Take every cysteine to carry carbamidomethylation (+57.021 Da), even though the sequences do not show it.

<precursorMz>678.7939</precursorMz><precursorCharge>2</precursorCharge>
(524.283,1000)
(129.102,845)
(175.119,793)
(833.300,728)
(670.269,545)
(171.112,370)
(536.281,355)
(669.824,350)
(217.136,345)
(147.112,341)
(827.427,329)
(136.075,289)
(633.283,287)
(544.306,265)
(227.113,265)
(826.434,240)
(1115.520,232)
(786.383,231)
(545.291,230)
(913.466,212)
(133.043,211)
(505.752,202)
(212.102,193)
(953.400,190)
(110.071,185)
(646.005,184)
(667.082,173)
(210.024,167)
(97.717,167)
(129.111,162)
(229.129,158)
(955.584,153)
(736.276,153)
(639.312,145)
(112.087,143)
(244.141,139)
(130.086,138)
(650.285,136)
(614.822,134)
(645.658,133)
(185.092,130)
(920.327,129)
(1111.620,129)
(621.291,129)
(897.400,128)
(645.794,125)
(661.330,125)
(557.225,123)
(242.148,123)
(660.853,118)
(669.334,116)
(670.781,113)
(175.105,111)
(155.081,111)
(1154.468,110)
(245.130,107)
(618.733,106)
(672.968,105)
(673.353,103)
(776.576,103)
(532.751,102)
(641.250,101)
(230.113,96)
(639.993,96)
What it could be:
  SRCGPCN(+0.98)SYVR | high, 99%
PTMs: deamidation on N7 | Calculated mass: 1355.5711 Da | Precursor error: +1.6 ppm | Intensity explained: 34% | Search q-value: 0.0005 | Observed mass: 1355.573 Da | Residues the ladder does not order: S1-R2, G4-C6, Y9-V10
Fragment assignments: 175.119: y1; 524.283: y4; 639.312: y5; 953.400: y8; 557.225: y9 2+; 244.141: b2; 833.300: b7; 920.327: b8; 621.291: y5-H2O; 227.113: b2-NH3; 670.269: prec-NH3 2+; 112.087: Imm-R-NH3; 133.043: Imm-C(cam); 136.075: Imm-Y

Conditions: The study's record names Homo sapiens and Mus musculus. For digestion, trypsin was used. The measurements were made on Q Exactive.